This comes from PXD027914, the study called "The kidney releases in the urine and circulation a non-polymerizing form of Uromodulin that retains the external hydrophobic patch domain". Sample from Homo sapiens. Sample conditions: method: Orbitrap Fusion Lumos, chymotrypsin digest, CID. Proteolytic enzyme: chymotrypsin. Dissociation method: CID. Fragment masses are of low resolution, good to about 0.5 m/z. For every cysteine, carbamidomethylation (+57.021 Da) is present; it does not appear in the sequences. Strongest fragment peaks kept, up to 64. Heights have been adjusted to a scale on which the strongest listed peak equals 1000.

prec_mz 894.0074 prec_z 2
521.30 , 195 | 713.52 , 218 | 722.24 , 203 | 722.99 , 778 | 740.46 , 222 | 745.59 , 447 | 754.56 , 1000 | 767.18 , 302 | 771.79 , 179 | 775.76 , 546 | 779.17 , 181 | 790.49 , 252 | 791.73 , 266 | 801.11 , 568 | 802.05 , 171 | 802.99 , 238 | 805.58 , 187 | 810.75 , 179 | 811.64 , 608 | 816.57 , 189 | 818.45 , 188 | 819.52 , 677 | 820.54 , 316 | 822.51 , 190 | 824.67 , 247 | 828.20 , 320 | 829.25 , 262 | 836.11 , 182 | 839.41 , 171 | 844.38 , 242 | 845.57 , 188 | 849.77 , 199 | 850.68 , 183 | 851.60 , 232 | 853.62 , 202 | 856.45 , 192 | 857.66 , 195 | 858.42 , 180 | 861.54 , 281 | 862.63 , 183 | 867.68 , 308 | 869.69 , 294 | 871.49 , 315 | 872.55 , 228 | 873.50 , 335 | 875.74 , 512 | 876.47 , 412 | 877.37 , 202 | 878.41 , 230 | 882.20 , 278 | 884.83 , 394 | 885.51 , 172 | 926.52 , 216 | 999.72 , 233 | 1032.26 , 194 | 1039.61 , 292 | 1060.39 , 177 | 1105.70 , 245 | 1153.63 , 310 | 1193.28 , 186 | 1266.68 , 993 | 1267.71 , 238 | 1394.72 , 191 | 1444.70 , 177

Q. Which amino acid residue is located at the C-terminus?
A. F, phenylalanine.

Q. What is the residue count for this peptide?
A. 15 residues in total.

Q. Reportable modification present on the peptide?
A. None.

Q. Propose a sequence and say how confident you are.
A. ADEIIIRDLNIKINF, firm

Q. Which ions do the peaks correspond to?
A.
521.30 → y_4
754.56 → b_13^2+
801.11 → y_13^2+
811.64 → b_14^2+ or b_7
861.54 → y_7
862.63 → y_7 iso1
884.83 → precursor-H2O^2+
926.52 → b_8
1039.61 → b_9
1153.63 → b_10
1266.68 → b_11
1267.71 → b_11 iso1
1394.72 → b_12

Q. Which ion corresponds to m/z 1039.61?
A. The peak at m/z 1039.61 comes from b_9, that is, the first 9 residues (ADEIIIRDL), charge 1+.

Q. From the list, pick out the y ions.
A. y4, y7 and y13.

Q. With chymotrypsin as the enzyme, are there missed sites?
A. n = 1; after L9.